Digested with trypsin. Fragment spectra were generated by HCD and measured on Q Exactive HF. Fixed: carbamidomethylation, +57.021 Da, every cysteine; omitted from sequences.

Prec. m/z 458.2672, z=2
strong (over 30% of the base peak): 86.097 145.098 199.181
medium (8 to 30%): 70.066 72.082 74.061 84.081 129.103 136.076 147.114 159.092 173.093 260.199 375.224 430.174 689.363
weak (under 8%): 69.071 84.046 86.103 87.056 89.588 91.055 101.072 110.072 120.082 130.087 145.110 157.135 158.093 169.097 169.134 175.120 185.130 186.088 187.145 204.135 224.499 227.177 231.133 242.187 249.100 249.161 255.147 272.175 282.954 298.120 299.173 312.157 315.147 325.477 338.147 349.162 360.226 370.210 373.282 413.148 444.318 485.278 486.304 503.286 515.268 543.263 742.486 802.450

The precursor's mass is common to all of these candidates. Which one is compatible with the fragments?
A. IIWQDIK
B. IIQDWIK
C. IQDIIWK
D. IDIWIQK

The peptide is IIWQDIK (A). b and y ions matched in the spectrum: 7 for A, 5 for B, 2 for C and 2 for D.

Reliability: highly likely
What each peak is: y1+ = 147.114; y2+ = 260.199; y3+ = 375.224; y4+ = 503.286; y5+ = 689.363; y6+ = 802.450; b2+ = 227.177; y1-H2O+ = 129.103; y1-NH3+ = 130.087; y2-H2O+ = 242.187; y4-H2O+ = 485.278; a2+ = 199.181; internal WQ = 315.147; internal WQD = 430.174; internal IWQD = 543.263; immonium Q-NH3 = 84.046; immonium K-NH3 = 84.081; immonium L/I = 86.097; immonium Q = 101.072; immonium W = 159.092